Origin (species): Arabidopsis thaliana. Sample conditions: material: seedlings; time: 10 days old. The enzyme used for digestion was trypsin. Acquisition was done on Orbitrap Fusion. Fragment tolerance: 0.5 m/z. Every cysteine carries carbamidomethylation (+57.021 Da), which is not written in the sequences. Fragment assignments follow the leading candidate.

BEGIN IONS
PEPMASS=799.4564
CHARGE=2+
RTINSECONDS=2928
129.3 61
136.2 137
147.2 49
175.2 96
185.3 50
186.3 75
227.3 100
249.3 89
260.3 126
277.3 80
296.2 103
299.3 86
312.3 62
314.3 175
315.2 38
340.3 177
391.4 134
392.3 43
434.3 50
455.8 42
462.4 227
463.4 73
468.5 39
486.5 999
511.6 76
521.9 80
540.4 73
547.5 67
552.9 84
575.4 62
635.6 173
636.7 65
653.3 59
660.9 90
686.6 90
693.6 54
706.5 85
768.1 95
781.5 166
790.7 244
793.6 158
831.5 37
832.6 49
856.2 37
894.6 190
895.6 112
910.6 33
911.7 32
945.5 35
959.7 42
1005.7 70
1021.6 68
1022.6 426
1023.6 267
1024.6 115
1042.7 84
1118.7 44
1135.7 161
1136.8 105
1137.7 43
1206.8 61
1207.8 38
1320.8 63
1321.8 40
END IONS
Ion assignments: [(175.2, "y_1"), (249.3, "a_2"), (277.3, "b_2"), (391.4, "b_3"), (392.3, "b_3 iso1"), (434.3, "a_4"), (462.4, "b_4"), (463.4, "b_4 iso1"), (547.5, "a_5"), (575.4, "b_5"), (635.6, "y_5"), (636.7, "y_5 iso1"), (660.9, "y_12^2+"), (686.6, "b_6-NH3"), (706.5, "y_6"), (793.6, "y_7"), (894.6, "y_8"), (895.6, "y_8 iso1"), (945.5, "b_9-NH3"), (1005.7, "y_9-NH3"), (1022.6, "y_9"), (1023.6, "y_9 iso1"), (1042.7, "b_10-NH3"), (1118.7, "y_10-NH3"), (1135.7, "y_10"), (1136.8, "y_10 iso1"), (1206.8, "y_11"), (1207.8, "y_11 iso1"), (1320.8, "y_12"), (1321.8, "y_12 iso1")]
Candidates, best first:
- YLNAIQTSAPHLLR selected as M+1, fairly high, 90%
Formula: C72H117N21O20
Calculated monoisotopic mass: 1595.8784 Da
Intensity explained: 47%
Stretches of unproven order: Y1-L2, P10-L13